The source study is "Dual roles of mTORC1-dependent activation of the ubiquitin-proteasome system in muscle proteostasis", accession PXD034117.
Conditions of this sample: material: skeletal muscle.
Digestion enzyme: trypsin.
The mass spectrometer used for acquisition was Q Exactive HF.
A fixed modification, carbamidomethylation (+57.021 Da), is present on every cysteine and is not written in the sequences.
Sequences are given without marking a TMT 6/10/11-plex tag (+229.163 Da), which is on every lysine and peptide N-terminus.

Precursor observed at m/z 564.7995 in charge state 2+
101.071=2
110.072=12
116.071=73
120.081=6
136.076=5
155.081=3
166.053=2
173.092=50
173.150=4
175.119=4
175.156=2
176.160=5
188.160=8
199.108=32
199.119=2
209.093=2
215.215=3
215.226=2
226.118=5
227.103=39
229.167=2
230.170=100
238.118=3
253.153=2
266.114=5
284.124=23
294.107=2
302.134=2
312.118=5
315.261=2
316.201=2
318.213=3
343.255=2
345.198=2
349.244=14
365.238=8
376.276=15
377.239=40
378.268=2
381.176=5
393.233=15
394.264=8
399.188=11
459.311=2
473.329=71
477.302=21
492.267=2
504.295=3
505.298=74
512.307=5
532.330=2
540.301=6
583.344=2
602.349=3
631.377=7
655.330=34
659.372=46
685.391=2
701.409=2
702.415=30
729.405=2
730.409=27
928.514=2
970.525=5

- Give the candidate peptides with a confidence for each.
  FQPGAPEGP (99%)

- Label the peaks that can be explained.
  230.170 is whole tag, 505.298 is b2, 116.071 is y1, 173.092 is y2, 659.372 is b4, 377.239 is b1, 227.103 is int. PE, 199.108 is int. PE-CO, 702.415 is a5, 730.409 is b5, 284.124 is y3-H2O, 477.302 is a2, 349.244 is a1, 399.188 is y4, 631.377 is a4, 120.081 is imm. F, 381.176 is y4-H2O, 226.118 is int. QP, 602.349 is b3, 155.081 is y2-H2O, 209.093 is int. PE-H2O, 302.134 is y3, 101.071 is imm. Q

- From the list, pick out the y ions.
  y1, y2, y3 and y4.